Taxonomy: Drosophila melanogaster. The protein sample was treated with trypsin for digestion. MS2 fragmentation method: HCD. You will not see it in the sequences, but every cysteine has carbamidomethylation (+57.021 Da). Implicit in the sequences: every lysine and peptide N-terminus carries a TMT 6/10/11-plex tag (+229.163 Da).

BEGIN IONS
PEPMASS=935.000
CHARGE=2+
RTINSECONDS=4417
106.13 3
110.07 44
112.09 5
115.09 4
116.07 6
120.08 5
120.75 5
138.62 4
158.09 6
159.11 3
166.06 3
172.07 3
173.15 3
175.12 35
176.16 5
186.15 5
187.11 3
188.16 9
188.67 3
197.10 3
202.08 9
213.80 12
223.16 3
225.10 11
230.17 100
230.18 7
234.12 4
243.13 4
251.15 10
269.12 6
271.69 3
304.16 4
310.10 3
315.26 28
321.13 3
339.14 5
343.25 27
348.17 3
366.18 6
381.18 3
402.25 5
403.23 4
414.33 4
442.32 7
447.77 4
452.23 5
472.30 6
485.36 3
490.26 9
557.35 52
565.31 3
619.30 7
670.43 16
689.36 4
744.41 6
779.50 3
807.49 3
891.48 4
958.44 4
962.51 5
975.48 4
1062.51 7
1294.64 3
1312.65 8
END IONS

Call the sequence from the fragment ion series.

Precursor record: m/z 935.000 | charge 2+ | neutral mass 1867.985 Da.

y series, reading in from the C-terminus, initial value water plus a proton (19.018):
y1 175.12: +156.10 = R
y2 304.16: +129.04 = E
y3 403.23: +99.07 = V
y4 490.26: +87.03 = S
y5 619.30: +129.04 = E
y ion 975.48: +356.18 = an unresolved gap
y ion 1062.51: +87.03 = S
y ion 1312.65: +250.14 = perhaps H + L/I (order unknown)
From the end of the y ladder to the whole peptide (MH+): 556.34 = an unresolved gap

The b-ion series, read from the N-terminus, with a start of 1.007 (one proton):
b1 343.25: +342.24 = L/I with the terminal +229.16
b2 442.32: +99.07 = V
b3 557.35: +115.03 = D
b4 670.43: +113.08 = L/I
b5 807.49: +137.06 = H

The steps fix LVDLHS(356.18 Da)ESVER, where a mass stands for residues that they leave open. L = Leu or Ile.

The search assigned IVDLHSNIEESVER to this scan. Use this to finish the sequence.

356.18 Da is NIE, whose residues add up to 356.170.
Calculated mass 1867.984 Da; observed 1867.985 Da.

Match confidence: 0.99
Ion assignments: 175.12 [y_1]; 304.16 [y_2]; 403.23 [y_3]; 490.26 [y_4]; 619.30 [y_5]; 975.48 [y_8]; 1062.51 [y_9]; 1312.65 [y_11]; 343.25 [b_1]; 442.32 [b_2]; 557.35 [b_3]; 670.43 [b_4]; 807.49 [b_5]; 158.09 [y_1-NH3]; 958.44 [y_8-NH3]; 1294.64 [y_11-H2O]; 315.26 [a_1]; 414.33 [a_2]; 779.50 [a_5]; 159.11 [internal SV-CO]; 187.11 [internal SV]; 197.10 [internal HS-CO]; 202.08 [internal SN]; 223.16 [internal LH-CO]; 225.10 [internal HS]; 243.13 [internal IE]; 251.15 [internal LH]; 321.13 [internal HSN-H2O]; 339.14 [internal HSN]; 366.18 [internal DLH]; 452.23 [internal LHSN]; 110.07 [immonium H]; 112.09 [immonium R-NH3]; 230.17 [intact tag]